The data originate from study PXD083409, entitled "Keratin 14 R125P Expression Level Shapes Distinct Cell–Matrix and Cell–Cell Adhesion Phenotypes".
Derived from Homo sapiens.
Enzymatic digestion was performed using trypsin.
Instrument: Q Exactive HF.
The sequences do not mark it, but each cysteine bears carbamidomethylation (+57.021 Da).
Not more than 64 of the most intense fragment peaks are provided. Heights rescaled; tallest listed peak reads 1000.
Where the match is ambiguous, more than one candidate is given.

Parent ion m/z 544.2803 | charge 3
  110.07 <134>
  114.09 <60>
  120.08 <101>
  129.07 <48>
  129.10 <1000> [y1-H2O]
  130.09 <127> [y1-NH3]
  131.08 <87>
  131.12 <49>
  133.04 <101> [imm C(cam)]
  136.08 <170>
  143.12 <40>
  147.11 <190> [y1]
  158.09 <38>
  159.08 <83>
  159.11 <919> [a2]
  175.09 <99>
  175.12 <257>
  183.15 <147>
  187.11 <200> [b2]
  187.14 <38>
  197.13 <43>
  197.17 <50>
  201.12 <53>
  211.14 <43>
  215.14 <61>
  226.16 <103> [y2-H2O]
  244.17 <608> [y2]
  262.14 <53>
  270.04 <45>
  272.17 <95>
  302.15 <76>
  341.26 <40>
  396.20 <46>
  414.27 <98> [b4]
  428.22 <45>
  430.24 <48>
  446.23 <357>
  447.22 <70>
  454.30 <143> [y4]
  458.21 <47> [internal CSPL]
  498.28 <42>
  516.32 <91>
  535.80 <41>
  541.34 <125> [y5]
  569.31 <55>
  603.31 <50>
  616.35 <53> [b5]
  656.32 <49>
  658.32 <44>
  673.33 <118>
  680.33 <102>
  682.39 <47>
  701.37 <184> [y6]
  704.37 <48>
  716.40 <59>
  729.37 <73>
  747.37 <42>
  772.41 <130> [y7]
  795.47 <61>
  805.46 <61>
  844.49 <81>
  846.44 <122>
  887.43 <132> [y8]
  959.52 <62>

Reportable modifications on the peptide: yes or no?
Yes, it has oxidation on W5.

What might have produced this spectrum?
SVKVW(+15.99)QDACSPLPK, probability 90%